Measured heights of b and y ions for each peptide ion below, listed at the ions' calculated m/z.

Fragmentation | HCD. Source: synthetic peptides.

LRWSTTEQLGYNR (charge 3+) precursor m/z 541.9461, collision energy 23
(175.119) 2 [y1]; (255.127) 1 [y4^2+]; (270.192) 3 [b2]; (289.162) 5 [y2];
(311.669) 8 [y5^2+]; (373.203) 2 [b6^2+]; (375.698) 5 [y6^2+]; (437.725) 12 [b7^2+];
(440.220) 2 [y7^2+]; (452.225) 13 [y3]; (456.272) 1 [b3]; (490.743) 1 [y8^2+];
(501.754) 30 [b8^2+]; (509.247) 100 [y4]; (543.304) 3 [b4]; (558.296) 12 [b9^2+];
(586.807) 2 [b10^2+]; (622.331) 37 [y5]; (644.352) 10 [b5]; (745.399) 14 [b6];
(750.389) 14 [y6]; (755.873) 1 [y12^2+]; (874.442) 15 [b7]; (879.432) 3 [y7];
(1002.500) 22 [b8]

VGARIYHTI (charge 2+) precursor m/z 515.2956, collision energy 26
(132.102) 29 [y1]; (233.150) 34 [y2]; (399.224) 64 [b7^2+]; (449.748) 100 [b8^2+];
(660.383) 25 [b6]; (797.442) 40 [b7]

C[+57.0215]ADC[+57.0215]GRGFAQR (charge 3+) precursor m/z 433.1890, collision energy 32
(175.119) 26 [y1]; (303.178) 6 [y2]; (374.215) 5 [y3]; (396.217) 26 [y7^2+];
(476.233) 100 [y8^2+]; (533.746) 89 [y9^2+]; (569.265) 72 [y10^2+]; (578.305) 9 [y5]

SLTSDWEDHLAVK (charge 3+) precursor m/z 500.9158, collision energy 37
(147.113) 100 [y1]; (201.123) 97 [b2]; (246.181) 44 [y2]; (302.171) 10 [b3];
(317.218) 52 [y3]; (341.698) 5 [y6^2+]; (406.219) 2 [y7^2+]; (430.302) 38 [y4];
(499.259) 29 [y8^2+]; (504.230) 2 [b5]; (556.772) 22 [y9^2+]; (567.361) 45 [y5];
(600.288) 18 [y10^2+]; (650.812) 8 [y11^2+]; (682.388) 44 [y6]; (811.431) 61 [y7];
(997.510) 26 [y8]; (1112.537) 18 [y9]; (1199.569) 5 [y10]

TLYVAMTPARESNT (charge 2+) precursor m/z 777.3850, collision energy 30
(120.066) 3 [y1]; (215.139) 70 [b2]; (234.108) 2 [y2]; (378.202) 77 [b3];
(387.691) 1 [y7^2+]; (438.215) 2 [y8^2+]; (477.271) 16 [b4]; (548.308) 12 [b5];
(606.284) 4 [y5]; (617.318) 1 [b11^2+]; (677.321) 4 [y6]; (679.348) 3 [b6];
(717.856) 2 [b13^2+]; (774.374) 100 [y7]; (780.396) 2 [b7]; (875.422) 65 [y8];
(1006.462) 65 [y9]; (1077.499) 100 [y10]; (1104.587) 1 [b10]; (1176.568) 39 [y11];
(1233.630) 1 [b11]; (1320.662) 3 [b12]; (1339.631) 21 [y12]

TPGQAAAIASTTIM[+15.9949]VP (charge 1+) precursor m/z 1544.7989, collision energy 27
(597.299) 35 [b7]; (710.383) 85 [b8]; (781.420) 76 [b9]; (868.452) 23 [b10];
(1183.632) 36 [b13]; (1330.667) 69 [b14]; (1429.736) 100 [b15]

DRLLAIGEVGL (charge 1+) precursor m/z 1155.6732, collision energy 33
(132.102) 2 [y1]; (272.135) 8 [b2]; (288.192) 3 [y3]; (385.219) 6 [b3];
(498.303) 7 [b4]; (569.341) 11 [b5]; (587.340) 5 [y6]; (658.377) 3 [y7];
(682.425) 6 [b6]; (739.446) 3 [b7]; (868.489) 32 [b8]; (967.557) 5 [b9];
(1024.579) 7 [b10]; (1040.646) 100 [y10]

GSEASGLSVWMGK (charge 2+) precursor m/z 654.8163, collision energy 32
(145.061) 36 [b2]; (147.113) 18 [y1]; (204.134) 74 [y2]; (274.103) 46 [b3];
(335.175) 70 [y3]; (345.140) 18 [b4]; (432.173) 8 [b5]; (489.194) 4 [b6];
(521.254) 94 [y4]; (602.278) 4 [b7]; (620.323) 25 [y5]; (626.306) 3 [y12^2+];
(689.310) 2 [b8]; (707.354) 78 [y6]; (820.439) 23 [y7]; (877.460) 68 [y8];
(964.492) 100 [y9]; (974.458) 2 [b10]; (1035.529) 49 [y10]; (1164.572) 5 [y11]

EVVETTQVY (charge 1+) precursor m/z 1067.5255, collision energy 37
(182.081) 11 [y1]; (229.118) 100 [b2]; (281.150) 2 [y2]; (328.187) 24 [b3];
(457.229) 12 [b4]; (558.277) 3 [b5]; (659.325) 1 [b6]

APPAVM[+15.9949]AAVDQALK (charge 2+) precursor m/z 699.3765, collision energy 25
(147.113) 6 [y1]; (169.097) 48 [b2]; (260.197) 4 [y2]; (266.150) 8 [b3];
(331.234) 3 [y3]; (337.187) 13 [b4]; (436.255) 23 [b5]; (459.293) 8 [y4];
(531.287) 1 [y10^2+]; (574.320) 8 [y5]; (583.291) 10 [b6]; (615.332) 63 [y12^2+];
(654.328) 7 [b7]; (663.858) 100 [y13^2+]; (673.388) 7 [y6]; (725.365) 5 [b8];
(744.425) 10 [y7]; (815.462) 14 [y8]; (824.433) 4 [b9]; (939.460) 3 [b10];
(962.498) 24 [y9]; (1061.566) 10 [y10]; (1067.519) 2 [b11]; (1132.603) 6 [y11];
(1138.556) 2 [b12]; (1229.656) 67 [y12]; (1251.640) 3 [b13]; (1326.709) 1 [y13]

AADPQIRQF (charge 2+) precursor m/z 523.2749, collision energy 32
(143.081) 29 [b2]; (166.086) 6 [y1]; (258.108) 18 [b3]; (294.145) 1 [y2];
(346.198) 1 [y5^2+]; (355.161) 1 [b4]; (394.724) 79 [y6^2+]; (450.246) 21 [y3];
(452.238) 4 [y7^2+]; (483.220) 2 [b5]; (563.330) 32 [y4]; (596.304) 1 [b6];
(691.389) 27 [y5]; (752.405) 2 [b7]; (788.441) 100 [y6]; (880.464) 1 [b8];
(903.468) 17 [y7]; (974.505) 2 [y8]

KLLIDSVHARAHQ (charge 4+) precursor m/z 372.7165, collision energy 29
(147.076) 100 [y1]; (242.186) 11 [b2]; (284.135) 5 [y2]; (302.495) 9 [y8^3+];
(355.270) 39 [b3]; (360.188) 76 [y6^2+]; (402.244) 7 [b11^3+]; (409.723) 15 [y7^2+];
(453.239) 39 [y8^2+]; (468.354) 11 [b4]; (510.752) 67 [y9^2+]; (567.294) 19 [y10^2+];
(582.311) 21 [y5]; (719.370) 16 [y6]; (769.482) 6 [b7]

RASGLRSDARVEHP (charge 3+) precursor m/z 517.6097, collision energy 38
(116.071) 100 [y1]; (253.130) 13 [y2]; (321.196) 16 [b6^2+]; (372.199) 13 [b4];
(422.225) 92 [b8^2+]; (535.794) 13 [b10^2+]; (649.850) 43 [b12^2+]; (697.860) 51 [y13^2+];
(708.379) 22 [y6]; (718.379) 25 [b13^2+]

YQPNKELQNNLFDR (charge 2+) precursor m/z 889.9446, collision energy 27
(175.119) 5 [y1]; (290.146) 2 [y2]; (292.129) 12 [b2]; (437.214) 2 [y3];
(550.298) 1 [y4]; (631.320) 1 [b5]; (638.836) 3 [y10^2+]; (664.341) 1 [y5];
(695.857) 2 [y11^2+]; (744.384) 100 [y12^2+]; (760.362) 2 [b6]; (778.384) 4 [y6];
(808.413) 1 [y13^2+]; (873.446) 2 [b7]; (906.443) 5 [y7]; (1001.505) 1 [b8];
(1019.527) 8 [y8]; (1115.548) 1 [b9]; (1148.569) 10 [y9]; (1229.591) 1 [b10];
(1276.664) 4 [y10]; (1342.675) 1 [b11]; (1390.707) 2 [y11]; (1487.760) 24 [y12];
(1604.770) 1 [b13]